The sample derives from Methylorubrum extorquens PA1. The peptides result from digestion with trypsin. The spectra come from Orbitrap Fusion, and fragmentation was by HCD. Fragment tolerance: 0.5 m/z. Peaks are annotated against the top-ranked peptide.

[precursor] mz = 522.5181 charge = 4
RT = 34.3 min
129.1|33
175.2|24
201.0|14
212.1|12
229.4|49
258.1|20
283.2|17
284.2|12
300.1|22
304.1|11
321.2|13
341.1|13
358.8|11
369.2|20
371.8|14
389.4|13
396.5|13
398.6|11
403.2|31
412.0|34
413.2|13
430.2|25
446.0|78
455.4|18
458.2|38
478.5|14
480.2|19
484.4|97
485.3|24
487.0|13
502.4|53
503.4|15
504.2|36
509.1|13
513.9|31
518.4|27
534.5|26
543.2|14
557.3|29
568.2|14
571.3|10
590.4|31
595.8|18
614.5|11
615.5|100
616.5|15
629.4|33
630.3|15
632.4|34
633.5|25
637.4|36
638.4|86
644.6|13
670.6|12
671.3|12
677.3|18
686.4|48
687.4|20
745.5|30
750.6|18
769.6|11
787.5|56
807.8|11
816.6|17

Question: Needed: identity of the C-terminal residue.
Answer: Residue: arginine (R).

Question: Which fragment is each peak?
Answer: y(1) = 175.2, y(4) = 458.2, y(5) = 571.3, y(12)^2 = 590.4, y(14)^3 = 484.4, b(5) = 637.4, a(1) = 129.1, y(2) or b(2) = 304.1, prec-H2O^4 = 518.4

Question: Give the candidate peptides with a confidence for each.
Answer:
1. RFFGEDRPGRGPSGLPGER [99%]

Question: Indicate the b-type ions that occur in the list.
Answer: b5.

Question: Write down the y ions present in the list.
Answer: y1, y4, y5, y12 and y14.

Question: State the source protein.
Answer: DegQ family serine endoprotease (KEC54_12565, A0A1P8QUM7), residues 89 to 107.

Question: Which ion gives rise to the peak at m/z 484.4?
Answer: m/z 484.4 is y(14)^3: the last 14 residues (DRPGRGPSGLPGER), charge 3+.